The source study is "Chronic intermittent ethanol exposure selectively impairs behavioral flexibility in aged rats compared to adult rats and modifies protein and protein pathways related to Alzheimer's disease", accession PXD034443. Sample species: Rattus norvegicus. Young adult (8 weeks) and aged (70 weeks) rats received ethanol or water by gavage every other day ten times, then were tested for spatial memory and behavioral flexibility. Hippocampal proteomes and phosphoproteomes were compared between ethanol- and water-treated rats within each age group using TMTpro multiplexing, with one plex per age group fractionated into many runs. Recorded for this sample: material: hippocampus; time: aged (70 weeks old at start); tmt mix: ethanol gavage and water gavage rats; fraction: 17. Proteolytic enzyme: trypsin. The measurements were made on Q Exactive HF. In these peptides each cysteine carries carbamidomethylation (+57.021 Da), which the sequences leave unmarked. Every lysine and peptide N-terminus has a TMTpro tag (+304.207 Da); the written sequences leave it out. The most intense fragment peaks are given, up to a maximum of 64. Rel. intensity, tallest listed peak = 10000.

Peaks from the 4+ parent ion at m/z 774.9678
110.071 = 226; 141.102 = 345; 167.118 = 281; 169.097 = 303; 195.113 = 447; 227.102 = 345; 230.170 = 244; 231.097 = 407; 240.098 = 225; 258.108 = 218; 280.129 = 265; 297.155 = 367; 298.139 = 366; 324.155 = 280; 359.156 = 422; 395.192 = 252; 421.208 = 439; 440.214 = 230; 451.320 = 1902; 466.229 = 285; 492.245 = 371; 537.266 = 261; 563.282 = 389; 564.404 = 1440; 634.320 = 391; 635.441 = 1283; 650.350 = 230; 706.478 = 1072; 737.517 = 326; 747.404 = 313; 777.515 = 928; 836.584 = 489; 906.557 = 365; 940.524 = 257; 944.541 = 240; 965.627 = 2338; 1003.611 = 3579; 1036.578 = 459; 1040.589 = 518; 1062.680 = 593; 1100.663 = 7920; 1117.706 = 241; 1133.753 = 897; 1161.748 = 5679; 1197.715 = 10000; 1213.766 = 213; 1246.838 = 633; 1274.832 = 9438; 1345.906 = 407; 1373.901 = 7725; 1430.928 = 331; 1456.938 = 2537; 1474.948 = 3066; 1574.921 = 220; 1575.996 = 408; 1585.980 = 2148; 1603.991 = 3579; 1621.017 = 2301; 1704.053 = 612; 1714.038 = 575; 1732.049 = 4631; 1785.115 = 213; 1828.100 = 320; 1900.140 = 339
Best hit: KVEPVLVTEQPAPPPEAAALK, probability 99%
Calculated monoisotopic mass: 3095.8416 Da
Precursor mass error: +0.2 ppm
Share of listed intensity explained: 92%
Bond coverage: 19 of 20
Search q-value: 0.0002
Organism: Rattus norvegicus
Interpreted peaks:
110.071 = 226 <?>; 141.102 = 345 <int. PA-CO>; 167.118 = 281 <int. PP-CO>; 169.097 = 303 <int. PA>; 195.113 = 447 <int. PP>; 227.102 = 345 <int. EP>; 230.170 = 244 <?>; 231.097 = 407 <int. TE>; 240.098 = 225 <int. EQ-H2O>; 258.108 = 218 <int. EQ>; 280.129 = 265 <int. PEA-H2O>; 297.155 = 367 <int. QPA>; 298.139 = 366 <int. PEA>; 324.155 = 280 <int. PPE>; 359.156 = 422 <int. TEQ>; 395.192 = 252 <int. PPEA>; 421.208 = 439 <int. PPPE>; 440.214 = 230 <int. PEAAA>; 451.320 = 1902 <y1>; 466.229 = 285 <int. PPEAA>; 492.245 = 371 <int. PPPEA>; 537.266 = 261 <int. PPEAAA>; 563.282 = 389 <int. PPPEAA>; 564.404 = 1440 <y2>; 634.320 = 391 <?>; 635.441 = 1283 <y3>; 650.350 = 230 <?>; 706.478 = 1072 <y4>; 737.517 = 326 <b1>; 747.404 = 313 <?>; 777.515 = 928 <y5>; 836.584 = 489 <b2>; 906.557 = 365 <y6>; 940.524 = 257 <?>; 944.541 = 240 <?>; 965.627 = 2338 <b3>; 1003.611 = 3579 <y7>; 1036.578 = 459 <?>; 1040.589 = 518 <?>; 1062.680 = 593 <b4>; 1100.663 = 7920 <y8>; 1117.706 = 241 <?>; 1133.753 = 897 <a5>; 1161.748 = 5679 <b5>; 1197.715 = 10000 <y9>; 1213.766 = 213 <?>; 1246.838 = 633 <a6>; 1274.832 = 9438 <b6>; 1345.906 = 407 <a7>; 1373.901 = 7725 <b7>; 1430.928 = 331 <?>; 1456.938 = 2537 <b8-H2O>; 1474.948 = 3066 <b8>; 1574.921 = 220 <?>; 1575.996 = 408 <a9>; 1585.980 = 2148 <b9-H2O>; 1603.991 = 3579 <b9>; 1621.017 = 2301 <?>; 1704.053 = 612 <a10>; 1714.038 = 575 <b10-H2O>; 1732.049 = 4631 <b10>; 1785.115 = 213 <?>; 1828.100 = 320 <?>; 1900.140 = 339 <b12>